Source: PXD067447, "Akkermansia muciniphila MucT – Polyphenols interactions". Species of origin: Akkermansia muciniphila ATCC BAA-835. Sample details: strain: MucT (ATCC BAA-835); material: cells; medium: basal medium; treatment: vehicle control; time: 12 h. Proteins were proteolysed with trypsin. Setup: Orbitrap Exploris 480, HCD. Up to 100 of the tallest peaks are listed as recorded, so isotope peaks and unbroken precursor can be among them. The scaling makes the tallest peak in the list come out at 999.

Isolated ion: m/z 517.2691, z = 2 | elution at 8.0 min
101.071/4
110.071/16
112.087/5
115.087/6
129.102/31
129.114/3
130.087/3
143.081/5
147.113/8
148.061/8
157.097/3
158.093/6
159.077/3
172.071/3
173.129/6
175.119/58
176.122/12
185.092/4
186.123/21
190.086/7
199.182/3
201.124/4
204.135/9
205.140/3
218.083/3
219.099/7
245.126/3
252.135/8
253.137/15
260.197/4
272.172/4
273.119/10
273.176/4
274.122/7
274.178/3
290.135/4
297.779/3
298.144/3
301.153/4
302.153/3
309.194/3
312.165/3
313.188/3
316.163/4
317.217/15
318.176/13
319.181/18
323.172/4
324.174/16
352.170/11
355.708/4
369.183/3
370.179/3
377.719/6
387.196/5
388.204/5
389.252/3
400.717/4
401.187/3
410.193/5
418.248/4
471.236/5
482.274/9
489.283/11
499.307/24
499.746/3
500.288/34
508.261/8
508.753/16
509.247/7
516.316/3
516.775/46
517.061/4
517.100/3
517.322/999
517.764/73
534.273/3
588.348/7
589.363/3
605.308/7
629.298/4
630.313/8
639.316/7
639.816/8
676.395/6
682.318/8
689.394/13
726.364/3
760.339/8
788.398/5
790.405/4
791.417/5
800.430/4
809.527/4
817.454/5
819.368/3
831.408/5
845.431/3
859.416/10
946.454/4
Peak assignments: 175.119 y1; 534.273 y4; 605.308 y5; 172.071 b2; 273.119 b3; 629.298 b6; 760.339 b7; 859.416 b8; 158.093 y1-NH3; 388.204 y3-NH3; 845.431 y7-NH3; 245.126 a3; 508.261 precursor-H2O++; 508.753 precursor-NH3++; 112.087 immonium R-NH3; 129.114 immonium R; 176.122 y1 iso1
Potential peptides:
1. NGTRAEMVR (fairly high, 90%)
PTMs: none
Calculated mass: 1032.5135 Da
Precursor mass error: +9.8 ppm
Share of listed intensity explained: 9%
Measured neutral mass: 1032.524 Da